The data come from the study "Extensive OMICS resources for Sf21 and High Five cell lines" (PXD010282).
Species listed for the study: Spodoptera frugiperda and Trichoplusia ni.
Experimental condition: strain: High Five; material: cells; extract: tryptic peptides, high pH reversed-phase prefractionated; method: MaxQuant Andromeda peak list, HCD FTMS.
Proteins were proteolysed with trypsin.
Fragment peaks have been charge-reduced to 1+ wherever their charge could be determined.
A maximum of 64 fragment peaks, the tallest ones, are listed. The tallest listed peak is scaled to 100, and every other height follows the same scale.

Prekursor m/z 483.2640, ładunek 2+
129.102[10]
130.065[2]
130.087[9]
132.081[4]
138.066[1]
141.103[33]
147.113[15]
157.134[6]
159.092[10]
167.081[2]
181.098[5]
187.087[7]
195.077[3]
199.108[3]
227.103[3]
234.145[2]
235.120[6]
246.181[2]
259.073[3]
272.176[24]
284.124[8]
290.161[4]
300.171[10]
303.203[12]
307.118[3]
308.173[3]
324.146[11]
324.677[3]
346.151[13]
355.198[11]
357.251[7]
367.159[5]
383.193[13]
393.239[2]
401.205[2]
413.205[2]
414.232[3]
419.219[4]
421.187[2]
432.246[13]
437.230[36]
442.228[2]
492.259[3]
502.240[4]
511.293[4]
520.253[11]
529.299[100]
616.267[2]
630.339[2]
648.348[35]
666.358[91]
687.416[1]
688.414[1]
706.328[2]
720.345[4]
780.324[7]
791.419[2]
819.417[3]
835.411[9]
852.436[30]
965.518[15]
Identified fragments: 529.299 is y5; 666.358 is y6; 437.230 is b3; 648.348 is y6-H2O; 852.436 is y7; 272.176 is a2; 965.518 is precursor; 147.113 is y1; 432.246 is y4; 383.193 is int(PEGV); 303.203 is y3; 324.146 is int(WH); 129.102 is y1-H2O; 159.092 is W immonium; 300.171 is b2; 835.411 is y7-NH3; 130.087 is y1-NH3; 284.124 is int(PEG); 235.120 is int(HP); 511.293 is y5-H2O; 419.219 is b3-H2O; 720.345 is b6; 819.417 is b7; 414.232 is y4-H2O; 324.677 is y6-H2O++; 227.103 is int(PE); 199.108 is int(PE-CO); 246.181 is y2; 401.205 is b7-H2O++; 791.419 is a7
Peptide call: LWHPEGVK (0.99)
Chemical formula: C46H68N12O11
Mass error: +0.4 ppm
Matched intensity: 76%
Bond coverage: 7 of 7
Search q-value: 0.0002
Measured neutral mass: 964.513 Da
Stretches of unproven order: none